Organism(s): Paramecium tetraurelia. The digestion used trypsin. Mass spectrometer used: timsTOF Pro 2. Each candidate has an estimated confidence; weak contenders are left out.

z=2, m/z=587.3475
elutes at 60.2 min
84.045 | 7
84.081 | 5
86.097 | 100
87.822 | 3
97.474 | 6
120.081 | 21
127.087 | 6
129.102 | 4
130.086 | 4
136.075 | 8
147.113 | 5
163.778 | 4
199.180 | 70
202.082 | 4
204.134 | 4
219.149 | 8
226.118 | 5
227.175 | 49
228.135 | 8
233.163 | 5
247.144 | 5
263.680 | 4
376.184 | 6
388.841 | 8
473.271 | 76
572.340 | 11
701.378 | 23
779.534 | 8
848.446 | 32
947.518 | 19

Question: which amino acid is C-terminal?
K, lysine.

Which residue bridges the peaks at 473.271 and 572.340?
Observed difference: 99.069. Matching residue: valine (V). Residue mass: 99.068.

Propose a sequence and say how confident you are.
LIVFEVPQTK (secure)

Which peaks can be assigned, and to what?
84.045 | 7 [E-H2O immonium]
84.081 | 5 [K-NH3 immonium]
86.097 | 100 [L/I immonium]
87.822 | 3 [?]
97.474 | 6 [?]
120.081 | 21 [F immonium]
127.087 | 6 [?]
129.102 | 4 [y1-H2O]
130.086 | 4 [y1-NH3]
136.075 | 8 [?]
147.113 | 5 [y1]
163.778 | 4 [?]
199.180 | 70 [a2]
202.082 | 4 [?]
204.134 | 4 [?]
219.149 | 8 [VF-CO internal]
226.118 | 5 [PQ internal]
227.175 | 49 [b2]
228.135 | 8 [?]
233.163 | 5 [?]
247.144 | 5 [VF internal]
263.680 | 4 [?]
376.184 | 6 [VFE internal]
388.841 | 8 [?]
473.271 | 76 [y4]
572.340 | 11 [y5]
701.378 | 23 [y6]
779.534 | 8 [?]
848.446 | 32 [y7]
947.518 | 19 [y8]

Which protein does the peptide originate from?
Serine/threonine-protein phosphatase 2A 55 kDa regulatory subunit B (GSPATT00014083001, A0D7U9), residues 48 to 57; the same sequence is also encoded elsewhere (other genes: 1).

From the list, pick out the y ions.
y1, y4, y5, y6, y7 and y8.

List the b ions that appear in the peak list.
b2.

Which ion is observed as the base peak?
Peak at m/z 86.097, assigned L/I immonium: the immonium ion of leucine or isoleucine.